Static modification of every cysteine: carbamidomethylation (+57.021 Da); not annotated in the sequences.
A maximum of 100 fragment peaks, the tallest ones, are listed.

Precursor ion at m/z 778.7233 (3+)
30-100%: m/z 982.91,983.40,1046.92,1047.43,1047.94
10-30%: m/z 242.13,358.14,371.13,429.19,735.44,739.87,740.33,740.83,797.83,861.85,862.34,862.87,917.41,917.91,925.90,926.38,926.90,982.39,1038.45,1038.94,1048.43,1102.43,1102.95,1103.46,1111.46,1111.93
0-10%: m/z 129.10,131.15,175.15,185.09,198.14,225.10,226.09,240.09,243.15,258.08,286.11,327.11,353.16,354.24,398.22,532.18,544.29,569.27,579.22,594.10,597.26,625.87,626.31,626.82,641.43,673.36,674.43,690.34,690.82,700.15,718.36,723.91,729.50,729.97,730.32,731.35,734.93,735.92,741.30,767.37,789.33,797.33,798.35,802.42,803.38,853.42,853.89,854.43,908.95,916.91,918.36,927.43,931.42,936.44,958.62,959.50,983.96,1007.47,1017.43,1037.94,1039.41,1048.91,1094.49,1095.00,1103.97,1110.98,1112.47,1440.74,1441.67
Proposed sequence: IQELQEDVERYEEELKQR 0.99
Protein: Lipopolysaccharide assembly protein A domain-containing protein (Tery_1146, Q116R6); Position in protein: 85-102; Order not shown by the fragments: L15-Q17
Interpreted peaks:
175.15 y1
225.10 b2-17
242.13 b2
286.11 y2-17
353.16 b3-18
371.13 b3
544.29 y4
626.31 y9^2+
673.36 y5
674.43 y5 isotope
690.34 y10^2+
740.33 y11^2+
797.83 y12^2+
802.42 y6
803.38 y6 isotope
862.34 y13^2+
926.38 y14^2+
931.42 y7
982.91 y15^2+
1047.43 y16^2+
1094.49 y8
1111.46 y17^2+

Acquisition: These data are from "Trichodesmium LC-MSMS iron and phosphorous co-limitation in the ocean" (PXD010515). Taxon: Trichodesmium erythraeum IMS101. The sample: strain: IMS101. Protease: trypsin. Acquired on Orbitrap Fusion. Fragment m/z values are accurate only to about 0.5.